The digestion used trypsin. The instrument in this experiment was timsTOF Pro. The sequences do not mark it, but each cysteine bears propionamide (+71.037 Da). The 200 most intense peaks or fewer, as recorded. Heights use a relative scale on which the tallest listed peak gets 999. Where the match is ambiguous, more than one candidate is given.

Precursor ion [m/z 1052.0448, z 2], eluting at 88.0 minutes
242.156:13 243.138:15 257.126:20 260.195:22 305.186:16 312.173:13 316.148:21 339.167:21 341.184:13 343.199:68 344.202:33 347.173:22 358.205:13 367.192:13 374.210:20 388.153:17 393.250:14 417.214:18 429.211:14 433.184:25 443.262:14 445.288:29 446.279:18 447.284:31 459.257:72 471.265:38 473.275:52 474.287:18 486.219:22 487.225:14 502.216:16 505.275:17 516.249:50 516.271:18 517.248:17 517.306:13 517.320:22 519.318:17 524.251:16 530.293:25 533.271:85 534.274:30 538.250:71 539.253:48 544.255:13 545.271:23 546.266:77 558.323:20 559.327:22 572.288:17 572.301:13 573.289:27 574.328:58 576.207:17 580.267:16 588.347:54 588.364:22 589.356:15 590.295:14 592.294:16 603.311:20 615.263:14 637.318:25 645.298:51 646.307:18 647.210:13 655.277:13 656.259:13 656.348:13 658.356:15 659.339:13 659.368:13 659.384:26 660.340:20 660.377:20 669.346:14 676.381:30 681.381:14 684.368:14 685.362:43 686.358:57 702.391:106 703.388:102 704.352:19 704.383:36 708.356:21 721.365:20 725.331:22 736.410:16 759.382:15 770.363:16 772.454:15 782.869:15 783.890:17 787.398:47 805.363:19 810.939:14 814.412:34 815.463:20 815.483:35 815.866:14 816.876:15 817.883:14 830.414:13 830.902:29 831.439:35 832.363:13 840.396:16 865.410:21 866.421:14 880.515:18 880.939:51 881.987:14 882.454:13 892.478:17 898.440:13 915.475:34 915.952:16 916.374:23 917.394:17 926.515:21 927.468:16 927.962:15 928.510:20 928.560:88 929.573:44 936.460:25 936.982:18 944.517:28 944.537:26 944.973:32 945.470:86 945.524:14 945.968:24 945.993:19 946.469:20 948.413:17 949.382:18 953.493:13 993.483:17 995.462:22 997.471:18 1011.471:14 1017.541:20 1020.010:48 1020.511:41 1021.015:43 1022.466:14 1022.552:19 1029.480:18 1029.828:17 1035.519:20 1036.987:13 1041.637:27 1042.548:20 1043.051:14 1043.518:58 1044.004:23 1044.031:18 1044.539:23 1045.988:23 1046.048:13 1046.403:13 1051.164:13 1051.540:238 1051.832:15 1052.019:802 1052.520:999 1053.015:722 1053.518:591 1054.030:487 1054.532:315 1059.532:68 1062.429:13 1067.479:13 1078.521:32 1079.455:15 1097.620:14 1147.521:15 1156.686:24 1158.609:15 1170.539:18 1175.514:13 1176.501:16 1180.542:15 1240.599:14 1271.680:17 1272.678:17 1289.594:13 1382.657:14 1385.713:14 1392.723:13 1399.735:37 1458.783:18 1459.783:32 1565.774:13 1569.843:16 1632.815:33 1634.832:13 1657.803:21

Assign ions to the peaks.
257.126 (internal NAA) | 260.195 (y2) | 343.199 (b3) | 344.202 (b3 M+1) | 443.262 (a4) | 446.279 (y3) | 471.265 (b4) | 517.320 (y4) | 544.255 (internal IQQC) | 588.347 (y5) | 589.356 (y5 M+1) | 645.298 (b5) | 646.307 (b5 M+1) | 685.362 (y6-NH3) | 702.391 (y6) | 721.365 (y12-NH3++) | 815.483 (y7) | 880.939 (y14++) | 928.560 (y8) | 936.460 (y15-NH3++) | 944.973 (y15++) | 1041.637 (y9) | 1043.518 (precursor-NH3++) | 1062.429 (b8) | 1147.521 (a9) | 1175.514 (b9) | 1458.783 (y12) | 1459.783 (y12 M+1) | 1632.815 (y13) | 1657.803 (b14)

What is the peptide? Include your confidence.
TIQQCCENILLNAAWLK [99%]
Probable second peptide in the scan: FTANVGIQIVGDDLTVTNPK, 2+, precursor 1051.56. Ions: 358.205 (y3) | 459.257 (y4) | 533.271 (b5) | 558.323 (y5) | 590.295 (b6) | 659.368 (y6) | 772.454 (y7) | 831.439 (b8) | 944.517 (b9) | 1059.532 (y10) | 1271.680 (y12) | 1399.735 (y13) | 1569.843 (y15)